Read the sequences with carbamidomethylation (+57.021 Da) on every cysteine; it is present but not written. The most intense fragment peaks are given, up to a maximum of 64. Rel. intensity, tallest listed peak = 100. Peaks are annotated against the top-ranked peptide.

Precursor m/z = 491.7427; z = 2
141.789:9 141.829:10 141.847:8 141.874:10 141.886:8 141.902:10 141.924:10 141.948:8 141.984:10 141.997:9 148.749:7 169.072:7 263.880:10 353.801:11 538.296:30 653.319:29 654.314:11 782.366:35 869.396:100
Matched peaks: 538.296 = y4, 653.319 = y5, 782.366 = y6, 869.396 = y7
Candidate sequences:
#1 ISEDVEER[Label:13C(6)] | 0.99
Calculated mass: 981.4710 Da; Error: -0.2 ppm; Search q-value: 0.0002; Protein match: Microfibrillar-associated protein 1 (MFAP1, P55081); Species: Homo sapiens; Order taken from the database: V5-R8

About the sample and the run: The sample under study is from Homo sapiens. The proteins underwent trypsin digestion. Run on Orbitrap Fusion, fragmented with HCD.